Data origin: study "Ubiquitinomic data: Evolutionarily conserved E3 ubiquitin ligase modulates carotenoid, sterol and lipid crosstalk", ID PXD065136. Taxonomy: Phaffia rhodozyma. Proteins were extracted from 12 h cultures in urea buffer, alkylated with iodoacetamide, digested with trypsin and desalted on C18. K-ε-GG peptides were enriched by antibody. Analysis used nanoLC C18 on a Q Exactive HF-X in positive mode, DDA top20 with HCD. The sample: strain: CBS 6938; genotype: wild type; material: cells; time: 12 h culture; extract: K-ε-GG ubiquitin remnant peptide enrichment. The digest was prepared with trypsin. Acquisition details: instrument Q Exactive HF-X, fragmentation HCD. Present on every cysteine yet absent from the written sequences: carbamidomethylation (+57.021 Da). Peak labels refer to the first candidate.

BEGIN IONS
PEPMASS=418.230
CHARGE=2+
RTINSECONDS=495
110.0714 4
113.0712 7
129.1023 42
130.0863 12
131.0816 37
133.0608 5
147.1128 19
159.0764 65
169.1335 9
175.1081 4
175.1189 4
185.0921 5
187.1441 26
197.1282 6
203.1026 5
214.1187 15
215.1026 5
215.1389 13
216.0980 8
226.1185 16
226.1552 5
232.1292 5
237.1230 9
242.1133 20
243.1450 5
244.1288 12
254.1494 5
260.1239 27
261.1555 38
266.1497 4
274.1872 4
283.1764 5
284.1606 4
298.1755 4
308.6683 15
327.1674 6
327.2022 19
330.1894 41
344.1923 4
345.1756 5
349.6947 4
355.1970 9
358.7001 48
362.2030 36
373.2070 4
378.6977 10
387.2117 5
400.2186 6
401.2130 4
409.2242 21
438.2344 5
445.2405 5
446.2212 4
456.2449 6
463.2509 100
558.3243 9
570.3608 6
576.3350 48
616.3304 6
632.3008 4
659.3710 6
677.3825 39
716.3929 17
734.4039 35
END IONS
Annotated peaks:
ion	m/z
y1 +K	147.1128
y2 +N	261.1555
y3 +T	362.2030
y4 +T	463.2509
y4(2+)	232.1292
y5 +L	576.3350
y6 +T	677.3825
y7 +G	734.4039
b2 +TG	159.0764
b3 +T	260.1239
b4 +L	373.2070
y1-18	129.1023
y1-17	130.0863
y2-18	243.1450
y2-17	244.1288
y3-18	344.1923
y3-17	345.1756
y4-18	445.2405
y4-17	446.2212
y5-18	558.3243
y6-18	659.3710
y6-18(2+)	330.1894
y7-18	716.3929
y7-18(2+)	358.7001
b3-18	242.1133
b4-18	355.1970
b5-18	456.2449
a2	131.0816
precursor-18(2+)	409.2242
int. TT-28	175.1081
int. TT-18	185.0921
int. TL-28	187.1441
int. TL-18	197.1282
int. TT	203.1026
int. TL	215.1389
int. TN	216.0980
What it could be:
- TGTLTTNK, high
Elemental formula: C34H62N10O14; Theoretical neutral mass: 834.4447 Da; Bonds covered: 7 of 7; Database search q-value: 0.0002; Precursor neutral mass: 834.445 Da